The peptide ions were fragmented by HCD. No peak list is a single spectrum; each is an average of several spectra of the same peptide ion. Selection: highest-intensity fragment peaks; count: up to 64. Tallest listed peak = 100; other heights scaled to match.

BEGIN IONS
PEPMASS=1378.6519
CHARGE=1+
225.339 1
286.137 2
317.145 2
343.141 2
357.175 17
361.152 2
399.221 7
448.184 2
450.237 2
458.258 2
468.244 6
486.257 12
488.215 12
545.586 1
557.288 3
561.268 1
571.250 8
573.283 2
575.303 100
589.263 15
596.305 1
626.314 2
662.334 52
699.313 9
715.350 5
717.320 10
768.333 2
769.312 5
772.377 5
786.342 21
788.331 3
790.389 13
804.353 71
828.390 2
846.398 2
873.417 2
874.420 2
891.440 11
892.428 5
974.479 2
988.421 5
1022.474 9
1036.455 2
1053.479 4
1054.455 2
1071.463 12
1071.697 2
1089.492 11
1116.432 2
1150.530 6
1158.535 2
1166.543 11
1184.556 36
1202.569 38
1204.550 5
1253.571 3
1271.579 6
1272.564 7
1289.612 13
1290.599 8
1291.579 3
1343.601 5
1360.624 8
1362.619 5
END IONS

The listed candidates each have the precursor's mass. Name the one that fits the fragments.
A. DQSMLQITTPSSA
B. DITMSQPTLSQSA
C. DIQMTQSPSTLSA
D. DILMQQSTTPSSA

C; DIQMTQSPSTLSA. The b and y ion matches total 2 for A, 4 for B, 14 for C and 3 for D.

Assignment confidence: high, 99%
Peak annotations: y6 (575.30) | b7 (804.35) | y7 (662.33) | b11 (1202.57) | b11-H2O (1184.56) | b7-H2O (786.34) | b3 (357.18) | b5 (589.26) | b12 (1289.61) | y8 (790.39) | b10-H2O (1071.46) | b4 (488.22) | PSTLS internal (486.26) | y9 (891.44) | b10 (1089.49) | b6 (717.32) | y10 (1022.47) | b6-H2O (699.31) | b12 13C (1290.60) | precursor-H2O (1360.62) | PSTL internal (399.22) | b12-NH3 (1272.56) | b12-H2O (1271.58) | y11 (1150.53) | y8-H2O (772.38) | y6-H2O (557.29) | MTQS internal (448.18) | TQS internal (317.15) | QMT-H2O internal (343.14) | PST internal (286.14) | y9-NH3 (874.42) | y9-H2O (873.42) | QMT internal (361.15) | a5 (561.27)